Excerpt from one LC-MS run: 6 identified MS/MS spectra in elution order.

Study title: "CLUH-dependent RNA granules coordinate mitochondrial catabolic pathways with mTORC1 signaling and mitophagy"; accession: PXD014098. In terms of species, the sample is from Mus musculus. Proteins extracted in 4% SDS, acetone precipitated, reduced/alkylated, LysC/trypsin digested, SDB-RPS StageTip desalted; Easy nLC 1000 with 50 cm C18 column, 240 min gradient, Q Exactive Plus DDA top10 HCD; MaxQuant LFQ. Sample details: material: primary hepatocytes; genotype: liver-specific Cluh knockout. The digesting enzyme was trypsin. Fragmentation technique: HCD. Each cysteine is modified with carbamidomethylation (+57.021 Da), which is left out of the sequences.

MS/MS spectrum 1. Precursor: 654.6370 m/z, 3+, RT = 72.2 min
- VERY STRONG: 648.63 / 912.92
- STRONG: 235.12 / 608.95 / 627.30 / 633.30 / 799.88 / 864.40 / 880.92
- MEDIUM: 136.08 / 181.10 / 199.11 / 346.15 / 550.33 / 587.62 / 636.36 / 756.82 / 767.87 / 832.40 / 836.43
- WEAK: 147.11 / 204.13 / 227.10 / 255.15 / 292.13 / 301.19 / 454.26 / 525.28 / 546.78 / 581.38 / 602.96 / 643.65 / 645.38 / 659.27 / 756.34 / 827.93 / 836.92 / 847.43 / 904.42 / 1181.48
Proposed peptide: HPESNFCSRSDLLM[Oxidation]PR, 90%
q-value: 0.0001
Observed mass: 1960.889 Da
Fragment matches: 199.11 int PE-CO, 227.10 int PE, 235.12 b2+, 255.15 y2-NH3+, 346.15 b3-H2O+, 581.38 y5-CH4SO+, 608.95 y15+++, 633.30 p-CH4SO+++, 645.38 y5+, 648.63 p-H2O+++, 659.27 b11++, 767.87 y13-CH4SO++, 799.88 y13++, 832.40 y14-CH4SO++, 864.40 y14++, 880.92 y15-CH4SO++, 904.42 y15-NH3++, 912.92 y15++

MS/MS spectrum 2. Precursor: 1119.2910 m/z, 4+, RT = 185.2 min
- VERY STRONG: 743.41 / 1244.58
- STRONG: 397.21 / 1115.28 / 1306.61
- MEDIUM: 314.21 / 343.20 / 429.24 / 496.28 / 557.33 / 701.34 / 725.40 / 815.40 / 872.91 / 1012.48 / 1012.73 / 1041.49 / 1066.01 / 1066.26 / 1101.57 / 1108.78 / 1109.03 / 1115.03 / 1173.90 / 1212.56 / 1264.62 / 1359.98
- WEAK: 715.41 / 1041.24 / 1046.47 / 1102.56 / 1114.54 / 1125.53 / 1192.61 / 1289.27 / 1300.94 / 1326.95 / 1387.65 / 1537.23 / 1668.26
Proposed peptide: TLVDKWPDFNTVVIRPQEEDMTDDLDHYNNTYLVYSK, 90%
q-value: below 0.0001
Observed mass: 4473.135 Da
Fragment matches: 314.21 b3+, 343.20 int VDK, 397.21 y3+, 429.24 b4+, 496.28 y4+, 557.33 b5+, 701.34 y11++, 725.40 b6-H2O+, 743.41 b6+, 815.40 y13++, 872.91 y14++, 1046.47 y17++, 1102.56 b9+, 1115.03 p-NH3++++, 1115.28 p-NH3++++ 13C, 1173.90 y29+++, 1244.58 y31+++, 1264.62 y10+, 1289.27 b32+++, 1306.61 y32+++, 1326.95 b33+++, 1359.98 b34+++, 1387.65 y34+++, 1537.23 b26++

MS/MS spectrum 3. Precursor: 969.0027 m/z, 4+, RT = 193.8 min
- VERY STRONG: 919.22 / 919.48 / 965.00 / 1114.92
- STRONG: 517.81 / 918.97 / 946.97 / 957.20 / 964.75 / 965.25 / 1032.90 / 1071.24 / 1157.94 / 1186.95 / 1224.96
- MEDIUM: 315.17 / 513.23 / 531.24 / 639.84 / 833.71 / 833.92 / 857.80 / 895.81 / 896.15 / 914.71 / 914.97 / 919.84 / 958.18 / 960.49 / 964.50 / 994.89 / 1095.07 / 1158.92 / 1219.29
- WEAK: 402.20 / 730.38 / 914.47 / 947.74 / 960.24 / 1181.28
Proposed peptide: SLNSEMDNILANLRLPAKPEVSSDEDVQYRVITR, 90%
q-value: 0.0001
Observed mass: 3871.982 Da
Fragment matches: 315.17 b3+, 402.20 b4+, 513.23 b5-H2O+, 517.81 y8++, 531.24 b5+, 639.84 y10++, 730.38 y19+++, 833.92 y14++, 857.80 y22+++, 895.81 y23+++, 896.15 y23+++ 13C, 918.97 y32++++, 919.22 y32++++ 13C, 919.48 y32++++ 13C2, 946.97 y16++, 957.20 y25+++, 964.50 p-H2O++++, 964.75 p-NH3++++, 965.00 p-NH3++++ 13C, 965.25 p-NH3++++ 13C2, 994.89 y26+++, 1032.90 y27+++, 1071.24 y28+++, 1095.07 y19++, 1114.92 y29+++, 1157.94 y30+++, 1186.95 y31+++, 1224.96 y32+++

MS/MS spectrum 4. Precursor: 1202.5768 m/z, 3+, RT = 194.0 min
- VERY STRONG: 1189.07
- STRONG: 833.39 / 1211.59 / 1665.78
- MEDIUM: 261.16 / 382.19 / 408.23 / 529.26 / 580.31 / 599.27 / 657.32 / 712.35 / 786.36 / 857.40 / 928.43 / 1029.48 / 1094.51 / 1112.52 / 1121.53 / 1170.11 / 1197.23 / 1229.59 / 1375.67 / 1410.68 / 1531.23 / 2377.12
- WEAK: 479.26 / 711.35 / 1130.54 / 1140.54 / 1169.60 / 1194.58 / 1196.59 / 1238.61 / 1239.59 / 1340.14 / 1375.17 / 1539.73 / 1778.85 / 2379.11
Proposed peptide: MLHFQEAATTVPPMCLLPNSHYEQVMTAFGGK, 99%
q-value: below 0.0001
Observed mass: 3604.709 Da
Fragment matches: 261.16 y3+, 382.19 b3+, 408.23 y4+, 479.26 y5+, 529.26 b4+, 580.31 y6+, 599.27 int PPMCL, 657.32 b5+, 711.35 y7+, 712.35 b13++, 786.36 b6+, 833.39 y15++, 857.40 b7+, 928.43 b8+, 1029.48 b9+, 1112.52 b10-H2O+, 1130.54 b10+, 1140.54 y20++, 1189.07 y21++, 1211.59 b11-H2O+, 1229.59 b11+, 1375.17 y25++, 1375.67 y25++ 13C, 1410.68 y26++, 1665.78 y15+, 1778.85 y16+, 2377.12 y21+

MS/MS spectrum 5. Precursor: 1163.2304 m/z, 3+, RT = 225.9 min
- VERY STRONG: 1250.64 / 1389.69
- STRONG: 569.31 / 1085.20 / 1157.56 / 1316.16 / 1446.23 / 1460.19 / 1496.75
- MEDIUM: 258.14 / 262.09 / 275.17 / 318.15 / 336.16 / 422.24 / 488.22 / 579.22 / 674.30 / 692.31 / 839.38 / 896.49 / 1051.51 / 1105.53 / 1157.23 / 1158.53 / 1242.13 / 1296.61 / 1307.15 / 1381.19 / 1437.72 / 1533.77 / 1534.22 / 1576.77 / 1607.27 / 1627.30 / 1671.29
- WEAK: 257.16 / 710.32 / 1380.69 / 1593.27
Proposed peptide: SFTCTLFMPFEEFERLPTRSDVLDFFQK, 90%
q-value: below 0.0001
Observed mass: 3486.669 Da
Fragment matches: 257.16 y2-H2O+, 258.14 y2-NH3+, 262.09 int TC, 275.17 y2+, 318.15 b3-H2O+, 336.16 b3+, 422.24 y3+, 569.31 y4+, 579.22 b5-H2O+, 692.31 b6-H2O+, 710.32 b6+, 839.38 b7-H2O+, 896.49 y7+, 1051.51 y25+++, 1085.20 y26+++, 1157.23 p-H2O+++, 1157.56 p-NH3+++, 1242.13 y20-NH3++, 1250.64 y20++, 1296.61 b21++, 1307.15 y21-H2O++, 1316.16 y21++, 1380.69 y22-H2O++, 1381.19 y22-NH3++, 1389.69 y22++, 1437.72 y23-NH3++, 1446.23 y23++, 1460.19 b24++, 1496.75 y24++, 1576.77 y25++, 1607.27 b26++, 1627.30 y26++, 1671.29 b27++

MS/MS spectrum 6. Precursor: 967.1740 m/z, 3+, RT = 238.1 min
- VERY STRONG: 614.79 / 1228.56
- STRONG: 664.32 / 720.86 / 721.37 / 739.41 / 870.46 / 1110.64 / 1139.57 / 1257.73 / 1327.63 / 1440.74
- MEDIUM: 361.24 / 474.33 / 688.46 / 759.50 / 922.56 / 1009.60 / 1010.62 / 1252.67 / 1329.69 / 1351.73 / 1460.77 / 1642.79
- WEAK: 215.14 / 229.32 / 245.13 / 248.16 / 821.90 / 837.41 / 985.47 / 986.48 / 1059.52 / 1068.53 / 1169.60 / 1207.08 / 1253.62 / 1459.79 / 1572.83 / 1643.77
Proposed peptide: [Acetyl]-ADLRQLMDNEVLMAFTSYATIILTK, 99%
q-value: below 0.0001
Observed mass: 2898.500 Da
Fragment matches: 215.14 int TI, 245.13 int LM, 248.16 y2+, 361.24 y3+, 474.33 y4+, 614.79 b10++, 664.32 b11++, 688.46 y6+, 720.86 b12++, 721.37 b12++ 13C, 739.41 b6+, 759.50 y7+, 821.90 b14++, 870.46 b7+, 922.56 y8+, 985.47 b8+, 986.48 b8+ 13C, 1009.60 y9+, 1110.64 y10+, 1228.56 b10+, 1257.73 y11+, 1327.63 b11+, 1440.74 b12+, 1459.79 y13+, 1642.79 b14+